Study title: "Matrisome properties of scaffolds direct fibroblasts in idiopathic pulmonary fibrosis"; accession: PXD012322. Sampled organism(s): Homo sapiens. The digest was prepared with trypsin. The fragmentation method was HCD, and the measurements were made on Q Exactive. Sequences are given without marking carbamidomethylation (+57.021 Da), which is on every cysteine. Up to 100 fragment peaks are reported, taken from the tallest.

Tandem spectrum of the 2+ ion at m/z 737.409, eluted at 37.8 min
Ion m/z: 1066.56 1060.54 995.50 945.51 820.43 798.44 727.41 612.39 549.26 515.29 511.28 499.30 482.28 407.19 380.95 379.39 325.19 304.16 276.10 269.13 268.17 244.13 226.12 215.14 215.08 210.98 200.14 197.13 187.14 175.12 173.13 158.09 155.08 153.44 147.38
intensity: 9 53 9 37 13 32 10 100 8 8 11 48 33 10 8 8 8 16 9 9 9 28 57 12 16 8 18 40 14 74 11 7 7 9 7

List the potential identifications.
{"LTAKDFADIPNLR": 0.99}

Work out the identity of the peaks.
158.09 → y1-NH3
175.12 → y1
187.14 → a2
197.13 → b2-H2O
200.14 → int(AK)
215.14 → b2
244.13 → int(KD)
268.17 → b3-H2O
325.19 → int(IPN)
482.28 → y4-NH3
499.30 → y4
511.28 → b5-H2O
612.39 → y5
727.41 → y6
798.44 → y7
945.51 → y8
1060.54 → y9

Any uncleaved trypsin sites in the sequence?
Cleavage did not occur after K4; the total is 1.

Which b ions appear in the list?
b2.